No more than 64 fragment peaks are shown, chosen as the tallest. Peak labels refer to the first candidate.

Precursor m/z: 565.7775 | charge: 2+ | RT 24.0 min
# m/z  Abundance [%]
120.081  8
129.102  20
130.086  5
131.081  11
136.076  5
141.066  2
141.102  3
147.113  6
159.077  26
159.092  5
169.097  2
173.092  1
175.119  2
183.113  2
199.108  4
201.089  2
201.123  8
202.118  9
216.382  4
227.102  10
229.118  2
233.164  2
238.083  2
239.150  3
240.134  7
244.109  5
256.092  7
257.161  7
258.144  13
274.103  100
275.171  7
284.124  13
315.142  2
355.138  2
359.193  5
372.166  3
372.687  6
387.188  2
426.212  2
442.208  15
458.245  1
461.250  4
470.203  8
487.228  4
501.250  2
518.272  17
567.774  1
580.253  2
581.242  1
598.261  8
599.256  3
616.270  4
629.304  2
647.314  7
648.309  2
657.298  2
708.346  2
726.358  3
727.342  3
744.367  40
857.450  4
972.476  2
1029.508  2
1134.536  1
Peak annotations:
m/z 147.113: y1
m/z 275.171: y2
m/z 461.250: y3
m/z 518.272: y4
m/z 647.314: y5
m/z 744.367: y6
m/z 372.687: y6²⁺
m/z 857.450: y7
m/z 972.476: y8
m/z 1029.508: y9
m/z 159.077: b2
m/z 274.103: b3
m/z 387.188: b4
m/z 129.102: y1-H2O
m/z 130.086: y1-NH3
m/z 257.161: y2-H2O
m/z 258.144: y2-NH3
m/z 501.250: y4-NH3
m/z 629.304: y5-H2O
m/z 726.358: y6-H2O
m/z 727.342: y6-NH3
m/z 141.066: b2-H2O
m/z 256.092: b3-H2O
m/z 131.081: a2
m/z 359.193: a4
m/z 199.108: internal-PE-CO
m/z 201.123: internal-DL-CO
m/z 227.102: internal-PE
m/z 229.118: internal-DL
m/z 244.109: internal-GW
m/z 284.124: internal-PEG
m/z 372.166: internal-GWQ
m/z 470.203: internal-PEGW
m/z 598.261: internal-PEGWQ
m/z 159.092: Imm-W
Putative IDs:
  TGDLPEGWQK: 99%
Modifications: none | Calculated monoisotopic mass: 1129.5404 Da | Mass error: +0.1 ppm | Matched intensity: 79% | Backbone bonds with an ion: 9 of 9 | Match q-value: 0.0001 | Stretches of unproven order: none

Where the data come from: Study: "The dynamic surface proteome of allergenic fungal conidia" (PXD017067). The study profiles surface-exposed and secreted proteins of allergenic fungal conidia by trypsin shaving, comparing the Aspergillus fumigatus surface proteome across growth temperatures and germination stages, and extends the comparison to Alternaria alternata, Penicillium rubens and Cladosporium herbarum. Sample details: organism: Alternaria alternata; material: resting conidia. Proteins were subjected to digestion with trypsin. Analysis was carried out on Q Exactive.